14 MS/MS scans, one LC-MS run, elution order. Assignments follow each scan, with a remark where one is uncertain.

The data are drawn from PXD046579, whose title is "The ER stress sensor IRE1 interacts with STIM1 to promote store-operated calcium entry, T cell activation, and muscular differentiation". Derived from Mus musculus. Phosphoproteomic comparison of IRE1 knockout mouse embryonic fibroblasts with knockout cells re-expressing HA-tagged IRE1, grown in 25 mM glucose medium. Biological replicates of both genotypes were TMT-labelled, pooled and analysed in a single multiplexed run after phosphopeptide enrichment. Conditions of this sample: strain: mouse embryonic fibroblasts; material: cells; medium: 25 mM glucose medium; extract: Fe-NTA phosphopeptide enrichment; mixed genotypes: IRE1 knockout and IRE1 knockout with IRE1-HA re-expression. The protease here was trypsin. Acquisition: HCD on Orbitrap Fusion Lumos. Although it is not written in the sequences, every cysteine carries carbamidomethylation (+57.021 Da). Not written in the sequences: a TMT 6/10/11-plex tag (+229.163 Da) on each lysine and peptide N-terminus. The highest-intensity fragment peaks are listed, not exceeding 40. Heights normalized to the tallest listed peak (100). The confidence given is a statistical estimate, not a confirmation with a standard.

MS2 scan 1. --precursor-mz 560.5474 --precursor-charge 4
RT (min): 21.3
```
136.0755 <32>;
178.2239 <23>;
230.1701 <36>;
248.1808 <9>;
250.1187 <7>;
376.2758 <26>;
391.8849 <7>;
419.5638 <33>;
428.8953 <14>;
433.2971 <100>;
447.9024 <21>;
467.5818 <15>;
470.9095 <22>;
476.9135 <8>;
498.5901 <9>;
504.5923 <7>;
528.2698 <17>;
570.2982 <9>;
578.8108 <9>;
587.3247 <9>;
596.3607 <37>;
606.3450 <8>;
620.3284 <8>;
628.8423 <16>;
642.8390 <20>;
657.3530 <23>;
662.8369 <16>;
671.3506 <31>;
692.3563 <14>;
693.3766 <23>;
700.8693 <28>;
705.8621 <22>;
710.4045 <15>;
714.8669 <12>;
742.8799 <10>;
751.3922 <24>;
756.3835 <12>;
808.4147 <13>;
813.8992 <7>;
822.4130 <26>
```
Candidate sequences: {"NR(+14.02)GNRGSGGGQGSTNYGK": 0.20, "NRGNR(+14.02)GSGGGQGSTNYGK": 0.20}
Too few site-determining ions to place the modification firmly.
Fragment assignments for the leading candidate:
- 376.28: y(1)
- 433.30: y(2)
- 596.36: y(3)
- 710.40: y(4)
- 578.81: b(10)++
- 642.84: b(11)++
- 428.90: b(11)+++
- 671.35: b(12)++
- 447.90: b(12)+++
- 714.87: b(13)++
- 476.91: b(13)+++
- 822.41: b(15)++
- 693.38: y(4)-NH3
- 570.30: b(10)-NH3++
- 662.84: b(12)-NH3++
- 705.86: b(13)-H2O++
- 756.38: b(14)-H2O++
- 813.90: b(15)-NH3++
- 136.08: imm Y
- 230.17: cleaved tag

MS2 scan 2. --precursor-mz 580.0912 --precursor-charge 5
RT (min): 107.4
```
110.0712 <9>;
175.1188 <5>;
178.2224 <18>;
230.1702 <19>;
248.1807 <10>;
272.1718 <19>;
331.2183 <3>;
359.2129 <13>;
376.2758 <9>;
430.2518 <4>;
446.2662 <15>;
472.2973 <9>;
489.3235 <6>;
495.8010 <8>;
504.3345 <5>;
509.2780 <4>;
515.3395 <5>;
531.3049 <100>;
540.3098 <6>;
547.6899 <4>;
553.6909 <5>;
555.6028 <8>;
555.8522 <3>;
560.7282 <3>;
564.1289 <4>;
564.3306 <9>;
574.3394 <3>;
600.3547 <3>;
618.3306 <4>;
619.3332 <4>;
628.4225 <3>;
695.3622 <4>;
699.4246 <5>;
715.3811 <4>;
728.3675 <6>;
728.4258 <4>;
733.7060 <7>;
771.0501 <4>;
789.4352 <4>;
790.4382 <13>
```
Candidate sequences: {"EIQN(+0.98)GT(+79.97)LRESDSEHVPRDFK": 0.80}
Fragment assignments:
- 376.28: y(1)
- 446.27: y(5)++
- 495.80: y(6)++
- 564.33: y(7)++
- 359.21: b(1)
- 472.30: b(2)
- 600.35: b(3)
- 715.38: b(4)
- 728.37: b(11)-H3PO4++
- 331.22: a(1)
- 110.07: imm H
- 230.17: cleaved tag

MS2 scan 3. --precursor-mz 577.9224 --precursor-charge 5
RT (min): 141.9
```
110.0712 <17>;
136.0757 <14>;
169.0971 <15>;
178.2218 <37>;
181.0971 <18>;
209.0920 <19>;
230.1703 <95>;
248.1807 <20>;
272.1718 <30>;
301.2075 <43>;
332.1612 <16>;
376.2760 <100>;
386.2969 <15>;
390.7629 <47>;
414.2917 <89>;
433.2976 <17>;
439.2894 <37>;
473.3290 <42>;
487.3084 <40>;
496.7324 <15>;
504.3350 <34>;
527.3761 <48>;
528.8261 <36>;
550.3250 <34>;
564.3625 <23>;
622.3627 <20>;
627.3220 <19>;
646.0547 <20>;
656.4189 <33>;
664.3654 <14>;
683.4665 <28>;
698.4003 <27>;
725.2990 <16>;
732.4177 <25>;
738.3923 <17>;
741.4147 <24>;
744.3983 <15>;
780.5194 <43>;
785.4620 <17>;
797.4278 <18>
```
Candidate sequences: {"ALLEEIERHGEKVEECQK selected as M+1": 0.90}
Modified residues: only the fixed ones | Formula: C116[13C]12H213N30[15N]3O39S | Calculated mass: 2883.5733 Da | Species: Mus musculus
Fragment assignments:
- 376.28: y(1)
- 504.34: y(2)
- 664.37: y(3)
- 301.21: b(1)
- 414.29: b(2)
- 527.38: b(3)
- 656.42: b(4)
- 785.46: b(5)
- 487.31: y(2)-NH3
- 386.30: a(2)
- 110.07: imm H
- 230.17: cleaved tag

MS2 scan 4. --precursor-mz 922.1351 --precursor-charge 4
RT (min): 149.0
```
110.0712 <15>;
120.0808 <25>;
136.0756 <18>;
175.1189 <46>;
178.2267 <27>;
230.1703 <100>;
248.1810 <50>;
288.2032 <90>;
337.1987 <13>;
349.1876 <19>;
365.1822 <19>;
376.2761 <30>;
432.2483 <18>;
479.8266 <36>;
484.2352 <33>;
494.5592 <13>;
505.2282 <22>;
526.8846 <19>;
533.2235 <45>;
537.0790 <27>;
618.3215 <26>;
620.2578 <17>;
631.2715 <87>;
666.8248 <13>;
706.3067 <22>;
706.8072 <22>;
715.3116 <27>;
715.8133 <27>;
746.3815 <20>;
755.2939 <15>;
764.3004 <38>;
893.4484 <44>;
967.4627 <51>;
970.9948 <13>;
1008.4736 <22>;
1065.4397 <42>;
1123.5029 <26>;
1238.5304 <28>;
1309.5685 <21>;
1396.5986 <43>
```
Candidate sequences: {"CDGS(+79.97)PRT(+79.97)PPST(+79.97)PPATANLSADDDFQNTDLR": 0.70, "CDGS(+79.97)PRT(+79.97)PPS(+79.97)TPPATANLSADDDFQNTDLR": 0.20}
Too few site-determining ions to place the modification firmly.
Species: Mus musculus
Fragment assignments for the leading candidate:
- 175.12: y(1)
- 288.20: y(2)
- 618.32: y(5)
- 746.38: y(6)
- 893.45: y(7)
- 1008.47: y(8)
- 1123.50: y(9)
- 1238.53: y(10)
- 1309.57: y(11)
- 1396.60: y(12)
- 505.23: b(2)
- 365.18: y(6)-NH3++
- 631.27: b(4)-H3PO4
- 1065.44: b(7)-H3PO4
- 533.22: b(7)-H3PO4++
- 764.30: b(11)-H3PO4++
- 120.08: imm F
- 230.17: cleaved tag

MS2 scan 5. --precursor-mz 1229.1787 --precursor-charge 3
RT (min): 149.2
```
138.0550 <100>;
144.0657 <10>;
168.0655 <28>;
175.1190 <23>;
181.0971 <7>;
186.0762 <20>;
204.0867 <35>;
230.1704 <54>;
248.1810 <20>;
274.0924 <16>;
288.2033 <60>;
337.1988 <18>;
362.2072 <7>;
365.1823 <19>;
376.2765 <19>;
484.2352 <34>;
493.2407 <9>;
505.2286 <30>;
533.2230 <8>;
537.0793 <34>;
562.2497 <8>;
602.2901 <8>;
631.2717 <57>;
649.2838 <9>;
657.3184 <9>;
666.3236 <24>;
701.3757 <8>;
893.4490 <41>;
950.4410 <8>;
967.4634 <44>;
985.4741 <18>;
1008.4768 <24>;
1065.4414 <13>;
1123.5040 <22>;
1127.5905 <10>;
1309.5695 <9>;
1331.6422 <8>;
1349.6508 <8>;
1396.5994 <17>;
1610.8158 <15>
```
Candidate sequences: {"CDGSPRT(+79.97)PPS(+79.97)T(+79.97)PPATANLSADDDFQNTDLR": 0.20, "CDGSPRT(+79.97)PPST(+79.97)PPAT(+79.97)ANLSADDDFQNTDLR": 0.15, "CDGS(+79.97)PRTPPS(+79.97)T(+79.97)PPATANLSADDDFQNTDLR": 0.10, "CDGS(+79.97)PRTPPST(+79.97)PPAT(+79.97)ANLSADDDFQNTDLR": 0.10}
Too few site-determining ions to place the modification firmly.
Fragment assignments for the leading candidate:
- 175.12: y(1)
- 288.20: y(2)
- 893.45: y(7)
- 1008.48: y(8)
- 1123.50: y(9)
- 1309.57: y(11)
- 1396.60: y(12)
- 505.23: b(2)
- 562.25: b(3)
- 649.28: b(4)
- 365.18: y(6)-NH3++
- 631.27: b(4)-H2O
- 985.47: b(7)-H3PO4
- 1065.44: b(7)-H2O
- 493.24: b(7)-H3PO4++
- 533.22: b(7)-H2O++
- 362.21: a(1)
- 230.17: cleaved tag

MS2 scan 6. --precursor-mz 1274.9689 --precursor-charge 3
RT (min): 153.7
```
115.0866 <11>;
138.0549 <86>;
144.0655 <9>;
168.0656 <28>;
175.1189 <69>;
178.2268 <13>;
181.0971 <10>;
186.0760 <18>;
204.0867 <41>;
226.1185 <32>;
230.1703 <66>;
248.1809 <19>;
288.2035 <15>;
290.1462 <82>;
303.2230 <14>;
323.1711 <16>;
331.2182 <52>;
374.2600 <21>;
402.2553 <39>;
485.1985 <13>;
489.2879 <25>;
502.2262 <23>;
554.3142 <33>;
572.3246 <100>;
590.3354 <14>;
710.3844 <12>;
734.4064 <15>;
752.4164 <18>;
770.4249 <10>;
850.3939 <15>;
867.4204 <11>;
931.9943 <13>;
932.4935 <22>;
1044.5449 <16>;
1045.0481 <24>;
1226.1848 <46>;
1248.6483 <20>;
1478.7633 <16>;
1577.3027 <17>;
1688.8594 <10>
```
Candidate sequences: {"TASTPT(+79.97)PPQTGGSLEPQPNGESPQVAVIIRPDDR selected as M+1": 0.70, "TAST(+79.97)PTPPQTGGSLEPQPNGESPQVAVIIRPDDR selected as M+1": 0.15}
Too few site-determining ions to place the modification firmly.
Species: Mus musculus
Fragment assignments for the leading candidate:
- 175.12: y(1)
- 290.15: y(2)
- 502.23: y(4)
- 931.99: y(17)++
- 1044.54: y(19)++
- 331.22: b(1)
- 402.26: b(2)
- 489.29: b(3)
- 590.34: b(4)
- 485.20: y(4)-NH3
- 572.32: b(4)-H2O
- 770.42: b(6)-H3PO4
- 850.39: b(6)-H2O
- 303.22: a(1)
- 374.26: a(2)
- 226.12: internal-PQ
- 323.17: internal-PPQ
- 230.17: cleaved tag
- 932.49: y(17)++ 13C
- 1045.05: y(19)++ 13C

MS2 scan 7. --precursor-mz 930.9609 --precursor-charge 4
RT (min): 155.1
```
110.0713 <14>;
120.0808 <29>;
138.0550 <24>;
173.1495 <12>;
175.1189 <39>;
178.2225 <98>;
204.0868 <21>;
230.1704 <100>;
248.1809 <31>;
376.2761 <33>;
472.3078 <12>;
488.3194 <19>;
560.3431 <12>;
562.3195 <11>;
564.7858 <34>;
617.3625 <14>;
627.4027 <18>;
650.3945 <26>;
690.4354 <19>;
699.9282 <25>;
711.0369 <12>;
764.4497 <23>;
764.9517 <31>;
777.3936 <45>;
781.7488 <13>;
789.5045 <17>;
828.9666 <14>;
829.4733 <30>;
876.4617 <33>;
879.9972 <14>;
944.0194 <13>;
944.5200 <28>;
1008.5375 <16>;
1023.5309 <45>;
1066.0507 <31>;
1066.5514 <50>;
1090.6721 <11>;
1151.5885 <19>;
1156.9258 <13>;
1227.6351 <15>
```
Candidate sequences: {"RKAETPASVEETEEDLSGT(+79.97)QFVCETVIR selected as M+1": 0.55, "RKAETPASVEETEEDLS(+79.97)GTQFVCETVIR selected as M+1": 0.40}
Too few site-determining ions to place the modification firmly.
Species: Mus musculus
Fragment assignments for the leading candidate:
- 175.12: y(1)
- 488.32: y(4)
- 617.36: y(5)
- 777.39: y(6)
- 876.46: y(7)
- 1023.53: y(8)
- 1151.59: y(9)
- 472.31: b(4)++
- 650.39: b(8)++
- 699.93: b(9)++
- 764.45: b(10)++
- 828.97: b(11)++
- 944.02: b(13)++
- 1008.54: b(14)++
- 1066.05: b(15)++
- 711.04: b(15)+++
- 120.08: imm F
- 230.17: cleaved tag
- 764.95: b(10)++ 13C
- 829.47: b(11)++ 13C
- 944.52: b(13)++ 13C
- 1066.55: b(15)++ 13C

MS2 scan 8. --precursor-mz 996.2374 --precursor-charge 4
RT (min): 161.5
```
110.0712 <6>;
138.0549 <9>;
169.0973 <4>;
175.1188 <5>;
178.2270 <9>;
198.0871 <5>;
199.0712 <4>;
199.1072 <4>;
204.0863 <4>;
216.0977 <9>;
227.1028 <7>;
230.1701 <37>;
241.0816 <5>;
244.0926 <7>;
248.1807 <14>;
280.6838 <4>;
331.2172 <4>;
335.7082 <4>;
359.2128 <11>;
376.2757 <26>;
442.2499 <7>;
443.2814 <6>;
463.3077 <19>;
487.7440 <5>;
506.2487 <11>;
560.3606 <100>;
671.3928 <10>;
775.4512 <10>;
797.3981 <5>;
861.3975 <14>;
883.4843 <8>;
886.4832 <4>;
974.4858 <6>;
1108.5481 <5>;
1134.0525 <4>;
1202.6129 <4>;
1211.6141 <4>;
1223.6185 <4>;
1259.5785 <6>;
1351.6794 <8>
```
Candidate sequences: {"EM(+15.99)PGSNIESS(+79.97)PEVEERPAVLSALDQSQSQPSK selected as M+1": 0.45, "EM(+15.99)PGSNIES(+79.97)SPEVEERPAVLSALDQSQSQPSK selected as M+1": 0.25, "EM(+15.99)PGSNIESSPEVEERPAVLS(+79.97)ALDQSQSQPSK selected as M+1": 0.10, "EM(+15.99)PGSNIESSPEVEERPAVLSALDQS(+79.97)QSQPSK selected as M+1": 0.10}
Too few site-determining ions to place the modification firmly.
Species: Mus musculus
Fragment assignments for the leading candidate:
- 376.28: y(1)
- 463.31: y(2)
- 560.36: y(3)
- 280.68: y(3)++
- 775.45: y(5)
- 359.21: b(1)
- 506.25: b(2)
- 861.40: b(6)
- 974.49: b(7)
- 671.39: y(4)-NH3
- 335.71: y(4)-H2O++
- 886.48: y(6)-NH3
- 442.25: b(2)-CH4SO
- 797.40: b(6)-CH4SO
- 1259.58: b(10)-H3PO4
- 331.22: a(1)
- 169.10: internal-PA
- 198.09: internal-QS-H2O
- 199.11: internal-PE-CO
- 216.10: internal-QS
- 227.10: internal-PE
- 244.09: internal-DQ
- 230.17: cleaved tag

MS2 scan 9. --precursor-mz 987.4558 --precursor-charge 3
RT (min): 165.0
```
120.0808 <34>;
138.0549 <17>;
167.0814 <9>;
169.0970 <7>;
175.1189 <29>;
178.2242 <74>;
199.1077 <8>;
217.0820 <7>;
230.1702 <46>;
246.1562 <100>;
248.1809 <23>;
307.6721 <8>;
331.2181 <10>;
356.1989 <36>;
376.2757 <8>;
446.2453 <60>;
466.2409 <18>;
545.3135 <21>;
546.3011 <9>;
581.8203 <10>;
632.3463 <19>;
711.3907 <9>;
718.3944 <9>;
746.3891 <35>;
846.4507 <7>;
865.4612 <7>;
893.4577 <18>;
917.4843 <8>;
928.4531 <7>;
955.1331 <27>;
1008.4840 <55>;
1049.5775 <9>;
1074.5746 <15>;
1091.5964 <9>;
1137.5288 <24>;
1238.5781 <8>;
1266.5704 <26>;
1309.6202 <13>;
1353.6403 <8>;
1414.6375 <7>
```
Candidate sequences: {"TDVSNFDEEFTGEAPTLS(+79.97)PPRDAR": 0.85, "TDVSNFDEEFTGEAPT(+79.97)LSPPRDAR": 0.15}
Too few site-determining ions to place the modification firmly.
Modified residues: phosphorylation on S18 | Formula: C121[13C]4H192N32[15N]O48P | Calculated mass: 2959.3440 Da | Species: Mus musculus
Fragment assignments for the leading candidate:
- 175.12: y(1)
- 246.16: y(2)
- 307.67: y(5)++
- 711.39: y(6)
- 356.20: y(6)++
- 331.22: b(1)
- 446.25: b(2)
- 545.31: b(3)
- 632.35: b(4)
- 746.39: b(5)
- 893.46: b(6)
- 1008.48: b(7)
- 1137.53: b(8)
- 1266.57: b(9)
- 1091.60: y(10)-H3PO4
- 546.30: y(10)-H3PO4++
- 581.82: y(11)-H3PO4++
- 718.39: a(5)
- 865.46: a(6)
- 1238.58: a(9)
- 169.10: internal-AP
- 199.11: internal-PT
- 466.24: internal-PPRD
- 120.08: imm F
- 230.17: cleaved tag

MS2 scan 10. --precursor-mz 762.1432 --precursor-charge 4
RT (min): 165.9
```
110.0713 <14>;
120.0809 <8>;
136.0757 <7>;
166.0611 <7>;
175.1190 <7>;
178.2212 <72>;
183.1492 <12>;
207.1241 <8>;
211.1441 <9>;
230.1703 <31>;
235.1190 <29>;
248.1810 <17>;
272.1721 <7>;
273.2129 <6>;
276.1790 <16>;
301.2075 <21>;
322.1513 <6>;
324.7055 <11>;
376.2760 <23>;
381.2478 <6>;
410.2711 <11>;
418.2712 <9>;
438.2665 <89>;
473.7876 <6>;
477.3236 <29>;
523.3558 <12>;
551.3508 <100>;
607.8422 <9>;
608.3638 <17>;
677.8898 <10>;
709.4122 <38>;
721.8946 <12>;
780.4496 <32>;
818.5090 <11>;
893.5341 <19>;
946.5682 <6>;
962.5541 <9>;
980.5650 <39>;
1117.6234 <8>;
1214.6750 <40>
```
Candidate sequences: {"AHLPLGQS(+79.97)NSCGSVLPHSLATMTK selected as M+1": 0.35, "AHLPLGQSNSCGS(+79.97)VLPHSLATMTK selected as M+1": 0.30, "AHLPLGQSNS(+79.97)CGSVLPHSLATMTK selected as M+1": 0.30}
Too few site-determining ions to place the modification firmly.
Species: Mus musculus
Fragment assignments for the leading candidate:
- 376.28: y(1)
- 477.32: y(2)
- 608.36: y(3)
- 709.41: y(4)
- 780.45: y(5)
- 893.53: y(6)
- 980.57: y(7)
- 1117.62: y(8)
- 1214.68: y(9)
- 607.84: y(9)++
- 301.21: b(1)
- 438.27: b(2)
- 551.35: b(3)
- 276.18: b(3)++
- 324.71: b(4)++
- 381.25: b(5)++
- 818.51: b(6)
- 946.57: b(7)
- 473.79: b(7)++
- 962.55: y(7)-H2O
- 273.21: a(1)
- 410.27: a(2)
- 523.36: a(3)
- 183.15: internal-LP-CO
- 207.12: internal-PH-CO
- 211.14: internal-LP
- 235.12: internal-PH
- 322.15: internal-PHS
- 110.07: imm H
- 230.17: cleaved tag

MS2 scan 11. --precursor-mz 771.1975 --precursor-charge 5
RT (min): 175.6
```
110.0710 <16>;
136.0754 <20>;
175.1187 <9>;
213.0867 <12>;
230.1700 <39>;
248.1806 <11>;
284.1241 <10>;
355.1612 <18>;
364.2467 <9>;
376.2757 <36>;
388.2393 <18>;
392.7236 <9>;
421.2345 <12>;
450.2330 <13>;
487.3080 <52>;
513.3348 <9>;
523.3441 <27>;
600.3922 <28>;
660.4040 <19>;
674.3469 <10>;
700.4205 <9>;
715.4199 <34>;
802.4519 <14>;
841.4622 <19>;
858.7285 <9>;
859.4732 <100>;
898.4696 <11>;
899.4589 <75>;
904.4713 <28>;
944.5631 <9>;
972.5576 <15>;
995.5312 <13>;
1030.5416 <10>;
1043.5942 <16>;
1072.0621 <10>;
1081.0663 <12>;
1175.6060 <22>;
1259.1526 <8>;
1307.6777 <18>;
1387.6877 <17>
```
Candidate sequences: {"SAVLDSGLAPPGEAVTS(+79.97)PVRLHPDYIPQEELQR selected as M+1": 0.80, "SAVLDSGLAPPGEAVT(+79.97)SPVRLHPDYIPQEELQR selected as M+1": 0.10}
Too few site-determining ions to place the modification firmly.
Species: Mus musculus
Fragment assignments for the leading candidate:
- 175.12: y(1)
- 674.35: y(5)
- 899.46: y(7)
- 450.23: y(7)++
- 1175.61: y(9)
- 1387.69: y(11)
- 995.53: y(16)++
- 388.24: b(2)
- 487.31: b(3)
- 600.39: b(4)
- 715.42: b(5)
- 802.45: b(6)
- 859.47: b(7)
- 972.56: b(8)
- 1043.59: b(9)
- 841.46: b(7)-H2O
- 944.56: a(8)
- 213.09: internal-PD
- 284.12: internal-PGE
- 355.16: internal-PQE
- 110.07: imm H
- 136.08: imm Y
- 230.17: cleaved tag

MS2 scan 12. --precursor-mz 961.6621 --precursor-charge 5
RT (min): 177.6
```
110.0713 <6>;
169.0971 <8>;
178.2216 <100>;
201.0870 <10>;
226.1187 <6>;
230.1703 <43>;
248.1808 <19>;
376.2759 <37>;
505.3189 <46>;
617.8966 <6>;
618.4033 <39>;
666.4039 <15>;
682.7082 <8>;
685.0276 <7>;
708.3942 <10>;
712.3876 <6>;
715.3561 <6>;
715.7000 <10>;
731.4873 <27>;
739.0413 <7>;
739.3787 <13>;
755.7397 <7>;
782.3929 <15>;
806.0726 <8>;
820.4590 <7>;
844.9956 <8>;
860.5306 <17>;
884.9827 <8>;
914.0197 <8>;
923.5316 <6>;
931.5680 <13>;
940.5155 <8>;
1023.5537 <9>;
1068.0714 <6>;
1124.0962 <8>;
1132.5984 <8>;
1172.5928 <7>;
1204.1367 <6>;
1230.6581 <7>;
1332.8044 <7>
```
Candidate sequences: {"FKRPQFS(+79.97)PIESCQAEAAAASNGTGDEEDDGPAAELLEK selected as M+1": 0.75, "FKRPQFSPIESCQAEAAAAS(+79.97)N(+0.98)GTGDEEDDGPAAELLEK": 0.15}
Species: Mus musculus
Fragment assignments for the leading candidate:
- 376.28: y(1)
- 505.32: y(2)
- 618.40: y(3)
- 731.49: y(4)
- 860.53: y(5)
- 931.57: y(6)
- 820.46: b(9)++
- 884.98: b(10)++
- 739.04: b(14)+++
- 1172.59: b(15)++
- 666.40: b(7)-H3PO4++
- 1023.55: b(13)-H3PO4++
- 169.10: internal-PA
- 201.09: internal-AE
- 226.12: internal-PQ
- 230.17: cleaved tag
- 739.38: b(14)+++ 13C

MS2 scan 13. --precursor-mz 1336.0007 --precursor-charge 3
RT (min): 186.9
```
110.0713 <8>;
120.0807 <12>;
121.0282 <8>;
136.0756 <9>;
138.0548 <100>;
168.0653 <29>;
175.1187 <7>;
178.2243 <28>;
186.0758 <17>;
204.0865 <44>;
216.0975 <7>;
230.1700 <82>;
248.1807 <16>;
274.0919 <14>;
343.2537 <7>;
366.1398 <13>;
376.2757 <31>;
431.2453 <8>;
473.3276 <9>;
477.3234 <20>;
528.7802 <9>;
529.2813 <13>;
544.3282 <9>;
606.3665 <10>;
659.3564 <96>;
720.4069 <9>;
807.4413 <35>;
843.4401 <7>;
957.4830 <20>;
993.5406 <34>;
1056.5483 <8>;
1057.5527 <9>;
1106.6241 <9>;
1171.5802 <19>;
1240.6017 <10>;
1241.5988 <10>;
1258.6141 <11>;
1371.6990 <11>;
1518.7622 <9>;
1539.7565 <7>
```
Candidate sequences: {"SNLDPSNVDSLFYAAQSSQVLSGCEISVSNETK selected as M+1": 0.98}
Modified residues: only the fixed ones | Formula: C165[13C]8H276N42[15N]2O62S | Calculated mass: 4003.9727 Da | Species: Mus musculus
Fragment assignments:
- 376.28: y(1)
- 477.32: y(2)
- 606.37: y(3)
- 720.41: y(4)
- 807.44: y(5)
- 993.54: y(7)
- 1106.62: y(8)
- 1539.76: y(12)
- 431.25: b(2)
- 544.33: b(3)
- 659.36: b(4)
- 843.44: b(6)
- 957.48: b(7)
- 1056.55: b(8)
- 1171.58: b(9)
- 1258.61: b(10)
- 1371.70: b(11)
- 1518.76: b(12)
- 1240.60: b(10)-H2O
- 216.10: internal-QS
- 120.08: imm F
- 136.08: imm Y
- 230.17: cleaved tag
- 1057.55: b(8) 13C
- 1241.60: b(10)-H2O 13C

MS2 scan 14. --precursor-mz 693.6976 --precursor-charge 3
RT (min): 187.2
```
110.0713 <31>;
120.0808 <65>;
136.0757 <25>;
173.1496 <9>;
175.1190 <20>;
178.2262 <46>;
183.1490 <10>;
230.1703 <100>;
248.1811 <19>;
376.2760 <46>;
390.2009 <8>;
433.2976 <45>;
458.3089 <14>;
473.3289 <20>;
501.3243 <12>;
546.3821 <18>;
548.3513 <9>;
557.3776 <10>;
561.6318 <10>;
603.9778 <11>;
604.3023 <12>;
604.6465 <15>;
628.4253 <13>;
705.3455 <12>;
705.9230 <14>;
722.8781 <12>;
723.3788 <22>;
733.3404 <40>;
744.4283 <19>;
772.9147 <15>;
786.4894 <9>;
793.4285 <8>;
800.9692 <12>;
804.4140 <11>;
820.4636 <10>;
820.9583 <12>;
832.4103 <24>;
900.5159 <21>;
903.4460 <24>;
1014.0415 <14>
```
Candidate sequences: {"CVDEVAFQDEVVAVLR selected as M+1": 0.99}
Modified residues: only the fixed ones | Formula: C88[13C]4H149N22[15N]O29S | Calculated mass: 2077.0717 Da | Species: Mus musculus
Fragment assignments:
- 175.12: y(1)
- 458.31: y(4)
- 557.38: y(5)
- 900.52: y(8)
- 390.20: b(1)
- 604.30: b(3)
- 733.34: b(4)
- 832.41: b(5)
- 903.45: b(6)
- 705.35: a(4)
- 804.41: a(5)
- 120.08: imm F
- 230.17: cleaved tag